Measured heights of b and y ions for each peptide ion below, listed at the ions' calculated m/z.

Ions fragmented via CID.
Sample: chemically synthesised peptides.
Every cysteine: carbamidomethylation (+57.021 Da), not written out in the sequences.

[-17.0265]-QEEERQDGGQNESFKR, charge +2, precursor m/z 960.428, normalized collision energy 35
537.31  11 <y4>
655.27  5 <b5>
666.36  1 <y5>
692.27  1 <b12++>
711.35  16 <y12++>
775.87  24 <y13++>
780.40  2 <y6>
783.33  4 <b6>
840.39  9 <y14++>
873.37  1 <b15++>
898.35  100 <b7>
908.46  1 <y7>
965.48  1 <y8>
1012.40  1 <b9>
1022.50  100 <y9>
1137.53  6 <y10>
1140.46  2 <b10>
1254.50  3 <b11>
1265.59  3 <y11>
1383.54  10 <b12>
1470.57  1 <b13>
1617.64  2 <b14>
1745.74  22 <b15>

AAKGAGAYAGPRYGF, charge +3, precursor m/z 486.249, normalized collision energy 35
166.09  10 <y1>
223.11  8 <y2>
264.15  3 <b7++>
271.18  3 <b3>
320.17  25 <y5++>
328.20  3 <b4>
345.68  17 <b8++>
348.68  41 <y6++>
381.20  61 <b9++>
384.20  37 <y7++>
386.17  4 <y3>
399.24  3 <b5>
409.71  93 <b10++>
456.26  4 <b6>
458.24  3 <b11++>
465.73  8 <y8++>
527.29  11 <b7>
529.76  1 <y10++>
536.29  7 <b12++>
542.27  3 <y4>
593.79  44 <y12++>
617.82  7 <b13++>
639.32  100 <y5>
646.33  28 <b14++>
690.36  28 <b8>
696.35  66 <y6>
761.39  13 <b9>
767.38  13 <y7>
818.42  7 <b10>

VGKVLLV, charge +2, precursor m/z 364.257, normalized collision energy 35
118.09  22 <y1>
157.10  4 <b2>
231.17  14 <y2>
285.19  4 <b3>
305.72  28 <b6++>
344.25  2 <y3>
384.26  3 <b4>
443.32  1 <y4>
497.34  18 <b5>
571.42  11 <y5>
610.43  100 <b6>
628.44  34 <y6>

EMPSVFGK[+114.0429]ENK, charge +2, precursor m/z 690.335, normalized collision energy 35
261.16  3 <y2>
390.20  2 <y3>
544.24  2 <b5>
560.29  100 <y9++>
617.28  1 <b10++>
625.81  4 <y10++>
632.34  14 <y4>
836.43  20 <y6>
935.49  3 <y7>
990.47  1 <b8>
1022.53  2 <y8>
1119.58  8 <y9>
1233.56  2 <b10>

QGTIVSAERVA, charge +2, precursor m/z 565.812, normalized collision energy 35
186.09  2 <b2>
189.12  2 <y2>
287.14  4 <b3>
345.22  9 <y3>
366.21  1 <y7++>
400.22  6 <b4>
471.75  13 <b9++>
473.27  1 <y9++>
474.27  18 <y4>
499.29  14 <b5>
521.29  48 <b10++>
545.30  15 <y5>
586.32  2 <b6>
632.34  100 <y6>
657.36  2 <b7>
731.40  49 <y7>
786.40  2 <b8>
844.49  13 <y8>
942.50  4 <b9>
945.54  6 <y9>
1002.56  1 <y10>

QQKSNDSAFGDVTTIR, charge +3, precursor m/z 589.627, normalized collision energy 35
175.12  2 <y1>
257.12  2 <b2>
288.20  5 <y2>
351.16  2 <b6++>
381.21  2 <y7++>
385.22  1 <b3>
389.25  20 <y3>
394.68  3 <b7++>
430.20  17 <b8++>
454.75  47 <y8++>
472.25  4 <b4>
490.30  72 <y4>
503.73  33 <b9++>
532.24  10 <b10++>
533.78  2 <y10++>
589.37  3 <y5>
639.29  25 <b12++>
689.82  8 <b13++>
701.32  2 <b6>
704.39  30 <y6>
740.34  1 <b14++>
755.88  9 <y14++>
761.42  100 <y7>
788.35  5 <b7>
796.88  4 <b15++>
819.91  1 <y15++>
859.39  13 <b8>
908.48  42 <y8>
979.52  8 <y9>
1066.55  3 <y10>

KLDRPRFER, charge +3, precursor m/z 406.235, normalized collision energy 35
175.12  29 <y1>
304.16  2 <y2>
352.70  34 <y5++>
357.21  49 <b3>
383.74  5 <b6++>
430.75  100 <y6++>
451.23  7 <y3>
457.27  2 <b7++>
488.26  20 <y7++>
513.31  15 <b4>
521.79  49 <b8++>
544.80  27 <y8++>

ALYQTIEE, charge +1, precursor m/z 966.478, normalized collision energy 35
348.19  1 <b3>
476.25  9 <b4>
491.23  5 <y4>
577.30  24 <b5>
619.29  11 <y5>
690.38  100 <b6>
782.36  24 <y6>
819.42  63 <b7>
895.44  2 <y7>

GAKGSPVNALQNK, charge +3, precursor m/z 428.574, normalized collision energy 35
129.07  5 <b2>
147.11  2 <y1>
157.59  2 <b4++>
201.11  1 <b5++>
249.64  26 <b6++>
251.65  5 <y4++>
257.16  4 <b3>
261.16  8 <y2>
287.17  9 <y5++>
299.17  54 <b7++>
314.18  2 <b4>
344.19  100 <y6++>
356.19  44 <b8++>
389.21  48 <y3>
391.71  59 <b9++>
393.73  4 <y7++>
401.21  13 <b5>
442.25  6 <y8++>
448.25  38 <b10++>
498.27  12 <b6>
502.30  56 <y4>
512.28  17 <b11++>
514.28  3 <y10++>
569.30  8 <b12++>
573.34  37 <y5>
578.33  3 <y11++>
597.34  55 <b7>
687.38  70 <y6>
711.38  8 <b8>
782.42  5 <b9>

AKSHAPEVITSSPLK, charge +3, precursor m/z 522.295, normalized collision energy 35
200.14  1 <b2>
296.66  3 <b6++>
316.68  5 <y6++>
357.25  5 <y3>
361.19  12 <b7++>
373.23  6 <y7++>
410.72  64 <b8++>
422.76  1 <y8++>
424.23  4 <b4>
444.28  14 <y4>
467.26  100 <b9++>
495.27  14 <b5>
531.31  26 <y5>
535.81  23 <y10++>
561.30  5 <b11++>
571.33  6 <y11++>
604.82  2 <b12++>
632.36  93 <y6>
653.34  2 <b13++>
683.37  7 <y13++>
709.89  6 <b14++>
721.36  9 <b7>
745.45  32 <y7>
747.42  3 <y14++>
820.43  23 <b8>
844.51  7 <y8>
933.52  4 <b9>
1070.61  2 <y10>

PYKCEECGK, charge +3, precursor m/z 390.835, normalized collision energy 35
147.11  11 <y1>
182.59  4 <y3++>
195.11  2 <b3++>
204.13  3 <y2>
247.11  2 <y4++>
261.12  11 <b2>
275.13  10 <b4++>
311.63  8 <y5++>
339.65  4 <b5++>
364.16  25 <y3>
404.17  22 <b6++>
455.69  55 <y7++>
484.19  12 <b7++>
493.21  45 <y4>
512.70  20 <b8++>
537.22  100 <y8++>
549.25  6 <b4>
622.25  6 <y5>
782.28  14 <y6>
807.33  1 <b6>

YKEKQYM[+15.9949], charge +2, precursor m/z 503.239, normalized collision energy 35
166.05  5 <y1>
275.16  8 <b4++>
292.17  19 <b2>
293.14  2 <y4++>
329.12  6 <y2>
420.72  6 <b6++>
421.21  30 <b3>
457.18  16 <y3>
549.30  4 <b4>
585.27  12 <y4>
677.36  7 <b5>
714.31  100 <y5>
840.43  16 <b6>
842.41  1 <y6>

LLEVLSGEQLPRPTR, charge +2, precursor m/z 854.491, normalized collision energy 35
356.22  17 <b3>
373.22  22 <y3>
434.26  14 <y7++>
455.29  14 <b4>
498.78  4 <y8++>
527.29  5 <y9++>
529.32  2 <y4>
568.37  6 <b5>
570.81  10 <y10++>
626.37  22 <y5>
627.35  25 <y11++>
655.40  7 <b6>
668.39  6 <b12++>
676.89  100 <y12++>
712.42  6 <b7>
739.46  10 <y6>
741.41  26 <y13++>
767.44  1 <b14++>
797.95  7 <y14++>
841.47  6 <b8>
867.52  15 <y7>
969.53  9 <b9>
996.56  2 <y8>
1053.58  7 <y9>
1082.61  12 <b10>
1140.61  14 <y10>
1253.70  7 <y11>
1335.76  34 <b12>
1352.76  2 <y12>
1481.81  1 <y13>
1533.86  10 <b14>

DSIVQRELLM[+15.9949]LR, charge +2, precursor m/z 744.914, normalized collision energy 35
661.41  8 <y5>
687.40  100 <y11++>
699.38  8 <b6>
790.45  8 <y6>
828.42  12 <b7>
941.51  8 <b8>
1054.59  16 <b9>
1201.62  4 <b10>
1314.71  4 <b11>